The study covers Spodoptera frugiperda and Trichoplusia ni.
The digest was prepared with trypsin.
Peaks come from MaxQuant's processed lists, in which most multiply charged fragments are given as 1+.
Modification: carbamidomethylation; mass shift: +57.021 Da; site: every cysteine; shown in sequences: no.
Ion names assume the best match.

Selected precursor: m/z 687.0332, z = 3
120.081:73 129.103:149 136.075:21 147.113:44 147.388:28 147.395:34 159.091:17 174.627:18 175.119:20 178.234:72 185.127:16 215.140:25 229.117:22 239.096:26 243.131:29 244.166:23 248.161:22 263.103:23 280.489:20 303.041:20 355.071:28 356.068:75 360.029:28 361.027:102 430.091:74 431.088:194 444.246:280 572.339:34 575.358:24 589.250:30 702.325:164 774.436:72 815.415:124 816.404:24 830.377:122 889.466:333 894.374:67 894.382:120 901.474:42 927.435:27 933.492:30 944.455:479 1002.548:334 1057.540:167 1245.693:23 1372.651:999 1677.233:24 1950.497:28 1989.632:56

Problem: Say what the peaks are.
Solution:
mz,ion
147.113,y1 +K
444.246,y4 +PAE
572.339,y5 +K
774.436,y7 +TT
889.466,y8 +D
1002.548,y9 +L
901.474,y16 2+
589.250,b5
702.325,b6 +L
815.415,b7 +L
944.455,b8 +E
1057.540,b9 +I
129.103,y1-H2O
927.435,b8-NH3
229.117,int DL

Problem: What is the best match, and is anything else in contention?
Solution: KESEDLLEILDTTKPAEK, near certain

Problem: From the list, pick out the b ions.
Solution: b5, b6, b7, b8 and b9.

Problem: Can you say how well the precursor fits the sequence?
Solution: The m/z calculates to 687.0317, so the error is +2.2 ppm.